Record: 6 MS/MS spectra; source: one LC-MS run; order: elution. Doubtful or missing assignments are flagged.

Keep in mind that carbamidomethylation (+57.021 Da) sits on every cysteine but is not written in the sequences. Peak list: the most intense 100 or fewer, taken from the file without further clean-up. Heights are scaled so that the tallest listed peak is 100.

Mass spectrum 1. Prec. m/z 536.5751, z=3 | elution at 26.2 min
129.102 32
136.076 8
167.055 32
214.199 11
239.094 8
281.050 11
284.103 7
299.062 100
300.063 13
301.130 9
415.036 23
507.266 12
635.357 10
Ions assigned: imm(Y) 136.076 | b2 301.130 | y5 507.266 | y6 635.357
Top candidate: YHSEDPDEKAFGGR
Estimated confidence: low

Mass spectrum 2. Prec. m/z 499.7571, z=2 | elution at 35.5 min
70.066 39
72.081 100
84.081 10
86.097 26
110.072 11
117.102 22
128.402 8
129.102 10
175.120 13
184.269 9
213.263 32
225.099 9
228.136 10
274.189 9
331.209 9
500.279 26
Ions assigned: imm(V) 72.081 | y1 175.120 | b2 228.136 | y2 274.189 | y3 331.209
Top candidate: VQNYYGVR
Estimated confidence: very high
Mods: none | Bonds covered: 4 of 7 | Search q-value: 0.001

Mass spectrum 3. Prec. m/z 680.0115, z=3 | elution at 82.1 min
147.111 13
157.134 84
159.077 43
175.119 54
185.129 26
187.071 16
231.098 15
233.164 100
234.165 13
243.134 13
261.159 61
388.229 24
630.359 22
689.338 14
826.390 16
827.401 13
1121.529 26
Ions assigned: AL-CO internal 157.134 | AS internal 159.077 | y1 175.119 | AL internal 185.129 | ET internal 231.098 | a2 233.164 | a2 13C 234.165 | LE internal 243.134 | b2 261.159 | y3 388.229 | y5 689.338 | y6 826.390 | y9 1121.529
Top candidate: IFALETEIASHHWDNVR
Estimated confidence: high
Mods: none | Bonds covered: 6 of 16 | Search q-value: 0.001

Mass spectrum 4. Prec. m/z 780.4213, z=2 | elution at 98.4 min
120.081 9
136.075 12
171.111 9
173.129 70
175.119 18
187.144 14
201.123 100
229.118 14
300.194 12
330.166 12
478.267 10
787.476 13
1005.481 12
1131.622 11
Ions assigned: a2 173.129 | b2 201.123 | VE internal 229.118 | b3 300.194 | y4 478.267 | y7 787.476 | y11 1131.622
Top candidate: SLVEGTDAPLVSLMK
Estimated confidence: high
Mods: none | Bonds covered: 5 of 14 | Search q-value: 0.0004

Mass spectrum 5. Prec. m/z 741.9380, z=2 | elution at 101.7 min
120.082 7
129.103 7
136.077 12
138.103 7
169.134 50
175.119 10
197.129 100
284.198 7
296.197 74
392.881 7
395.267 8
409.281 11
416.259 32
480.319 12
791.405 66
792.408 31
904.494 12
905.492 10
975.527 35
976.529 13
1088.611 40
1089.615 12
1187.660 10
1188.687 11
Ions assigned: imm(Y) 136.077 | a2 169.134 | y1 175.119 | b2 197.129 | VLA internal 284.198 | b3 296.197 | b4 395.267 | PVVL internal 409.281 | y4 416.259 | PVVLA internal 480.319 | y7 791.405 | y7 13C 792.408 | y8 904.494 | y8 13C 905.492 | y9 975.527 | y9 13C 976.529 | y10 1088.611 | y10 13C 1089.615
Top candidate: VPVVLAIPYDVAAR
Estimated confidence: very high
Mods: none | Bonds covered: 8 of 13 | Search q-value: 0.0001

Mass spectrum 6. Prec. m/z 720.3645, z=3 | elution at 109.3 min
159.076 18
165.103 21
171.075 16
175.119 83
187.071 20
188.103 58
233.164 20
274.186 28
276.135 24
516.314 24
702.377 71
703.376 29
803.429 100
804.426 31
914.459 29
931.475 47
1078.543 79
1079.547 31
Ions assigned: GT internal 159.076 | y1 175.119 | GE internal 187.071 | a2 188.103 | y2 274.186 | FQ internal 276.135 | y4 516.314 | y6 702.377 | y6 13C 703.376 | y7 803.429 | y7 13C 804.426 | y8-NH3 914.459 | y8 931.475 | y9 1078.543 | y9 13C 1079.547
Top candidate: NTYGTGNFLIFQTGEEIVR
Estimated confidence: high
Mods: none | Bonds covered: 7 of 18 | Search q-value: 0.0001

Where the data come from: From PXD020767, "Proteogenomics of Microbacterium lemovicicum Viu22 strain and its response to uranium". Taxon: Microbacterium sp. LEw-1055. Digestion protease: trypsin. What were the spectra measured on? Q Exactive HF.